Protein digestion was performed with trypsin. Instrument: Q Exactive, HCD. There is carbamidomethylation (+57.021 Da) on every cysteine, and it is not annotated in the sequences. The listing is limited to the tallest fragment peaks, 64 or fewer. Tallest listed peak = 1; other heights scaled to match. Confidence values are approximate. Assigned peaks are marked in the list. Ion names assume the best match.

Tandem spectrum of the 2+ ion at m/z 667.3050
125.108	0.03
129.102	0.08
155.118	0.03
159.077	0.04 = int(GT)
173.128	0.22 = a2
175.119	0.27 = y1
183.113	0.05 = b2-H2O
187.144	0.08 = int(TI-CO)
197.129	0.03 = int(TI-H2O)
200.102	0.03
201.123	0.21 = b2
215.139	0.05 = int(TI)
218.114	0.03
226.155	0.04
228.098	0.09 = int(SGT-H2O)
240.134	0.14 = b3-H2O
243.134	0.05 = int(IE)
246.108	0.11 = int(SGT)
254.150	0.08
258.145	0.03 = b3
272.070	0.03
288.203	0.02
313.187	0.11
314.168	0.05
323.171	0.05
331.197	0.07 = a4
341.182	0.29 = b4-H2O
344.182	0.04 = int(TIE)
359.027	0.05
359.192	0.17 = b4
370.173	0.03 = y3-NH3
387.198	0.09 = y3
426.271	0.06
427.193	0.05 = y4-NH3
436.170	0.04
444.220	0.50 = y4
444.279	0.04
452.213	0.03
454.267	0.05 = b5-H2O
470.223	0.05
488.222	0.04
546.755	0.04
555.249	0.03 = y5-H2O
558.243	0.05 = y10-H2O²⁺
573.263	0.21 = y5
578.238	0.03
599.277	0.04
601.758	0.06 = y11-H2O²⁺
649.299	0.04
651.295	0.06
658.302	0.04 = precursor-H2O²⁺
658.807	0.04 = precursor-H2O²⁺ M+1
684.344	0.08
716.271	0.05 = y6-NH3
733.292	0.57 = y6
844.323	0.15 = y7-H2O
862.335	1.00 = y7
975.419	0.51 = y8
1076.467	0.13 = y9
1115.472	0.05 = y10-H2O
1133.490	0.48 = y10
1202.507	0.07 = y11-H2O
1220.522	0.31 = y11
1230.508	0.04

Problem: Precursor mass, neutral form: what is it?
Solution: Result 1332.595 Da; calc: (m/z − 1.00728) × 2.

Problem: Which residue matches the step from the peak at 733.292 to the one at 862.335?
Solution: Gap of 129.043 observed, consistent with residue mass 129.043 for glutamate (E).

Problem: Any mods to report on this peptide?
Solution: Yes, it carries deamidation on N11.

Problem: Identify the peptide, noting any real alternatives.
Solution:
1. LSGTIECEGPN(deam)R (98%)

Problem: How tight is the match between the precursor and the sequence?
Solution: A theoretical m/z of 667.3063 puts the error at -1.9 ppm.

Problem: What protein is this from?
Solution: Phospholipid-transporting ATPase IB (ATP8A2, Q9NTI2), residues 234 to 245.

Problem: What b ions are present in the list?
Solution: b2, b3 and b4.

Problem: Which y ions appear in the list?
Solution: y1, y3, y4, y5, y6, y7, y8, y9, y10 and y11.